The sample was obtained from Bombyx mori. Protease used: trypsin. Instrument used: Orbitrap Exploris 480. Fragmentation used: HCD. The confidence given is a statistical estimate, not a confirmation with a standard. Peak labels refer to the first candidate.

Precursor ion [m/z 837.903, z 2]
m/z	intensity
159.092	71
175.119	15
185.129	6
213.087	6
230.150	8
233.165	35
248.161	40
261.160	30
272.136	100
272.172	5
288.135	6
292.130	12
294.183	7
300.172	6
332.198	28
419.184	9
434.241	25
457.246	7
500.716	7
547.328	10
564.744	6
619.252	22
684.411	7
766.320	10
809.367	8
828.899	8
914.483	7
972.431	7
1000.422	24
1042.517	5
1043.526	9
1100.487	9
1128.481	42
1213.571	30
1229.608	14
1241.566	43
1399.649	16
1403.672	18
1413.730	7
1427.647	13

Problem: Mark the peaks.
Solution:
159.092: imm W
230.150: y2-H2O
248.161: y2
272.136: b2
288.135: internal WT
292.130: internal YQ
300.172: internal LW
419.184: b7^2
434.241: y3
500.716: b8^2
547.328: y4
564.744: b9^2
619.252: b5
766.320: b6
828.899: precursor-H2O^2
972.431: a8
1000.422: b8
1100.487: a9
1128.481: b9
1213.571: a10
1241.566: b10
1399.649: a11
1403.672: y11
1427.647: b11

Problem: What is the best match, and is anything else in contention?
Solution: RN[Deamidated]TMDFAYQLWTK [firm, 99%]

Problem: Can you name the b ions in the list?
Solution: b2, b5, b6, b7, b8, b9, b10 and b11.

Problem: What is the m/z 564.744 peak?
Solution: The signal at m/z 564.744 corresponds to b9^2, namely the first 9 residues (RNTMDFAYQ), charge 2+.

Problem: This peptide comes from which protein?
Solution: Low molecular mass lipoprotein PBMHP-6 (P09334), residues 74 to 86; the same sequence is also encoded elsewhere (other genes: 2).

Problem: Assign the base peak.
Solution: m/z 272.136 represents b2, namely the first 2 residues (RN), charge 1+.